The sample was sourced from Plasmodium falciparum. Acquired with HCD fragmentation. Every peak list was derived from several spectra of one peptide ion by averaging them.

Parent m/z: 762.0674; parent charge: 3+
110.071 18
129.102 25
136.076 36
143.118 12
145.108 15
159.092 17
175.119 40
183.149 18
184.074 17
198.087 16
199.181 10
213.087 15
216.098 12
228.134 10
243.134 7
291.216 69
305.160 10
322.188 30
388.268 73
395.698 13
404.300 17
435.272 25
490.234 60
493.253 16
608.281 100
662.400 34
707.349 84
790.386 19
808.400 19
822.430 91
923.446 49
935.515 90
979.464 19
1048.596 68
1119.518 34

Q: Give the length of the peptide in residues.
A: A total of 19 residues.

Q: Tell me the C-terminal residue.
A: Arginine [R].

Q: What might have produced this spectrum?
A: (+144.10)-SNFDVTNGASVLLC(+57.02)NILFR [99%]

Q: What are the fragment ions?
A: 145.108 intact tag | 175.119 y1 | 198.087 int(TN-H2O) | 216.098 int(TN) | 228.134 int(NI) | 305.160 y2-NH3 | 322.188 y2 | 435.272 y3 | 493.253 b3 | 608.281 b4 | 662.400 y5 | 707.349 b5 | 790.386 b6-H2O | 808.400 b6 | 822.430 y6 | 935.515 y7 | 979.464 b8 | 1048.596 y8 | 1119.518 b10-H2O

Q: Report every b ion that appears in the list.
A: b3, b4, b5, b6 and b8.